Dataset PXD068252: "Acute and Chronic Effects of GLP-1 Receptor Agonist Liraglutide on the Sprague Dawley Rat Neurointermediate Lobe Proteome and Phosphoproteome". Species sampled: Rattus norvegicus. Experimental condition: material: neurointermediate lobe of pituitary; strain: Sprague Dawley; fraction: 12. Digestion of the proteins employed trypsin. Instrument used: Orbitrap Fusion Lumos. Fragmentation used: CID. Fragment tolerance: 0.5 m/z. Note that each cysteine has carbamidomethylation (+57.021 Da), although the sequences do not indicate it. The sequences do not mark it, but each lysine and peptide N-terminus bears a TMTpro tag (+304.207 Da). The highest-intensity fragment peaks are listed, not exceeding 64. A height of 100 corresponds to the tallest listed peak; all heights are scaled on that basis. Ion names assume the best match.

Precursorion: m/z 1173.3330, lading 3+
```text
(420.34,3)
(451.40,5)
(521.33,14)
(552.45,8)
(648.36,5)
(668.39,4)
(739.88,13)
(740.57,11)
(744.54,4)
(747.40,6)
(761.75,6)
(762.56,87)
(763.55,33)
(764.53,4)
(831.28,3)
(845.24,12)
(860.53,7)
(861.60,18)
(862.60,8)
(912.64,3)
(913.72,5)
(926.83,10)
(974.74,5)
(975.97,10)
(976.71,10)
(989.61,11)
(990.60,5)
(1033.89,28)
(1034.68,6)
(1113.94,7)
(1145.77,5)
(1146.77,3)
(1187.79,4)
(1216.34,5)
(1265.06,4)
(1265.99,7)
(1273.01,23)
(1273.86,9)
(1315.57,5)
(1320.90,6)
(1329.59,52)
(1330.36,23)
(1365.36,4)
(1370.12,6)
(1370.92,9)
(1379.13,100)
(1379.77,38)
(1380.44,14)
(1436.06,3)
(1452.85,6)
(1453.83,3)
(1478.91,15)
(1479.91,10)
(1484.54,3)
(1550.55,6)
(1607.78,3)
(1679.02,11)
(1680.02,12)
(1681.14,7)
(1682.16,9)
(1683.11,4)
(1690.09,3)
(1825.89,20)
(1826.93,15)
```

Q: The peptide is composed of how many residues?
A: 23 residues.

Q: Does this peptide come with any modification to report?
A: No reportable modification.

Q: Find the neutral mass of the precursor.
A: Subtract 1.00728 from the m/z and multiply the result by 3: 3516.977 Da.

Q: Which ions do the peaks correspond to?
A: y1 +K = 451.40, y2 +T = 552.45, y4 +PL = 762.56, y5 +V = 861.60, y6 +L = 974.74, y8 +GN = 1145.77, y10 +CF = 1452.85, y20^2 = 1436.06, b1 +D = 420.34, b3 +VE = 648.36, b4 +V = 747.40, b5 +L = 860.53, b6 +E = 989.61, b8 +GK = 1478.91, b8^2 = 739.88, b10^2 +PI = 845.24, b11^2 +Y = 926.83, b12^2 +V = 975.97, b14^2 +DC = 1113.94, b17^2 +FGN = 1273.01, b19^2 +LV = 1379.13, y4-H2O = 744.54, b13^2 or y22^3 = 1033.89, b18^2 or y18^2 = 1329.59, y4+i = 763.55, y5+i = 862.60, b6+i = 990.60, y8+i = 1146.77, y10+i = 1453.83, b8+i = 1479.91

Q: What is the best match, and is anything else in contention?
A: DVEVLEGKPIYVDCFGNLVPLTK
Match confidence: 99%
Next best: none